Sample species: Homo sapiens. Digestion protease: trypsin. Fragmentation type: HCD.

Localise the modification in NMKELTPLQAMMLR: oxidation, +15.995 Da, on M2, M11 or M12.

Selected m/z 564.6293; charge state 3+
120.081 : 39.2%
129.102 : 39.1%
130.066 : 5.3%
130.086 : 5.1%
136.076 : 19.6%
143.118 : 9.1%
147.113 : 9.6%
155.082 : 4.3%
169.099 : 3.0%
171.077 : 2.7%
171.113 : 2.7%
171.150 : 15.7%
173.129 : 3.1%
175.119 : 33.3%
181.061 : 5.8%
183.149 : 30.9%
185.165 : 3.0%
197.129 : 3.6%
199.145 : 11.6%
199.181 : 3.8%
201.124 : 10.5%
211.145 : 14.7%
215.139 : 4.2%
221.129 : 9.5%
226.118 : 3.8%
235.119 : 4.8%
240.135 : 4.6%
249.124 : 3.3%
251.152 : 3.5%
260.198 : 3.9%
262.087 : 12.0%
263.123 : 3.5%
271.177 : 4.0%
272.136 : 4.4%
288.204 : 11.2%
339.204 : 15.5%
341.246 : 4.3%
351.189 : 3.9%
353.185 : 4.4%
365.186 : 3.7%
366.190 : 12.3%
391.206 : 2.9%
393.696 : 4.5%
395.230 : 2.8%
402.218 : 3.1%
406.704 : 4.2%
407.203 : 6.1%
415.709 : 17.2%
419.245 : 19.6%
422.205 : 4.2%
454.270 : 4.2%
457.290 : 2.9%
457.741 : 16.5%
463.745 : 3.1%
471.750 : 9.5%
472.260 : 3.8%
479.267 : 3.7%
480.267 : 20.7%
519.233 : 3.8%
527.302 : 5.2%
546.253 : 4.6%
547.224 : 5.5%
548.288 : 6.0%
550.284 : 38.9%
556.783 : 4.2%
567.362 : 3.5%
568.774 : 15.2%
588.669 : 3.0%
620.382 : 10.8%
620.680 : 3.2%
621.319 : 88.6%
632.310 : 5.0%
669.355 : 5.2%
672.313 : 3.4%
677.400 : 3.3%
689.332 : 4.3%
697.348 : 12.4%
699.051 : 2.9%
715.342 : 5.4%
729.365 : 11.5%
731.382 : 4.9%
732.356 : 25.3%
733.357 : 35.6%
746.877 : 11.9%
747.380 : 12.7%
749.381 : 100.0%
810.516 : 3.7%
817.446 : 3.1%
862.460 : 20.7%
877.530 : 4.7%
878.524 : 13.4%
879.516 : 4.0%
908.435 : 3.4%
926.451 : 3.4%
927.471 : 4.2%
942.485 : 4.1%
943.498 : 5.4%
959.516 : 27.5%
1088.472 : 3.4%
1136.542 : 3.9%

Modification at M2 explains y4 at 550.284, y5 at 621.319 and y6 at 749.381; modification at M11 does not. Compatible with y4 at 550.284, y5 at 621.319 and y6 at 749.381: M2. Not compatible: M12. With the modification at M2, the peptide reads NM[Oxidation]KELTPLQAMMLR.

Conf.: 0.99
Marked peaks: 175.119 y1; 288.204 y2; 419.245 y3; 550.284 y4; 621.319 y5; 749.381 y6; 862.460 y7; 959.516 y8; 480.267 y8^2+; 262.087 b2; 632.310 b5; 733.357 b6; 415.709 b7^2+; 943.498 b8; 271.177 y2-NH3; 402.218 y3-NH3; 732.356 y6-NH3; 942.485 y8-NH3; 471.750 y8-NH3^2+; 669.355 b6-CH4SO; 715.342 b6-H2O; 406.704 b7-H2O^2+; 463.745 b8-NH3^2+; 183.149 int PL-CO; 197.129 int LT-H2O; 211.145 int PL; 215.139 int LT; 339.204 int PLQ